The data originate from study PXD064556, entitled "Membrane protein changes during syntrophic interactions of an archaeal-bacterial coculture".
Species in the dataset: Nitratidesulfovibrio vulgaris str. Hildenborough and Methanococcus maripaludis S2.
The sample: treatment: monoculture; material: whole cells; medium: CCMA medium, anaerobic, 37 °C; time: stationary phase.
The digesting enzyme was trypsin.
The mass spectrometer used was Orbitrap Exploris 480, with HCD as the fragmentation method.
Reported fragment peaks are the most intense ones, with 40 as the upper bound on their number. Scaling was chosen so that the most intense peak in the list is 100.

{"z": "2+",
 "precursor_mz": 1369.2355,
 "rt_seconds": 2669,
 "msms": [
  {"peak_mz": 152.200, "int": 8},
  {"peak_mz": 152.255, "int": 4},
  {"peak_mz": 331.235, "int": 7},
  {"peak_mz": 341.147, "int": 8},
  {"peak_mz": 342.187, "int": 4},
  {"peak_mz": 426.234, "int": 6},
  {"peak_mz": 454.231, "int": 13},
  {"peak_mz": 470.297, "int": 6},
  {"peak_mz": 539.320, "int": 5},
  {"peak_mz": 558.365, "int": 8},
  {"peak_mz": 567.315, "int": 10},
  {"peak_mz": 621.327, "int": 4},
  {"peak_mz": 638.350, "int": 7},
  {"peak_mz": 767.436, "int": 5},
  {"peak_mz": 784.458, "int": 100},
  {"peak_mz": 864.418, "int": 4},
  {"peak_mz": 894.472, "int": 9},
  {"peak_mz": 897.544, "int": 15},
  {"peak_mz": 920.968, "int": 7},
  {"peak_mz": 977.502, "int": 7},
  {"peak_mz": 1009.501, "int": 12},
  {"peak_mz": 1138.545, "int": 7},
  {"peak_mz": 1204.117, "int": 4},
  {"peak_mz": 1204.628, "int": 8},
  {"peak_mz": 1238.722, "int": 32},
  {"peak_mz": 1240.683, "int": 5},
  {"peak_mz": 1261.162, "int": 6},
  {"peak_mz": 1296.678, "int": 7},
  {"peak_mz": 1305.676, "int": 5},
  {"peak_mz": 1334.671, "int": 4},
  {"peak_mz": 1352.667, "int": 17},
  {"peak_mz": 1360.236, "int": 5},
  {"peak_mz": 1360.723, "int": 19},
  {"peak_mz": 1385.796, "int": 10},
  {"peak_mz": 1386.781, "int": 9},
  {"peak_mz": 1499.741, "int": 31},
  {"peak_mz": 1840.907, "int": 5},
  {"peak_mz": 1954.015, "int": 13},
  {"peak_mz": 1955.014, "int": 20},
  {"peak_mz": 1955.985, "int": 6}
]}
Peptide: KLLDETGHDETLFPMLIPENLLAK (confidence 90%)
Molecular formula: C124H201N29O38S | Calculated monoisotopic mass: 2736.4408 Da | Precursor error: +5.7 ppm | Backbone bonds with an ion: 11 of 23 | Species: Methanococcus maripaludis | Measured neutral mass: 2736.456 Da
Labelled peaks:
  331.235 y(3)
  558.365 y(5)
  784.458 y(7)
  897.544 y(8)
  1238.722 y(11)
  1385.796 y(12)
  470.297 b(4)
  894.472 b(8)
  1009.501 b(9)
  1138.545 b(10)
  1352.667 b(12)
  1499.741 b(13)
  864.418 b(15)^2
  1840.907 b(16)
  920.968 b(16)^2
  1954.015 b(17)
  977.502 b(17)^2
  1204.117 b(21)^2
  767.436 y(7)-NH3
  1296.678 y(23)-NH3^2
  1334.671 b(12)-H2O
  1360.236 p-H2O^2
  1360.723 p-NH3^2
  341.147 internal-PEN
  342.187 internal-PML
  454.231 internal-IPEN
  567.315 internal-PENLL
  638.350 internal-PENLLA
  1204.628 b(21)^2+i
  1955.014 b(17)+i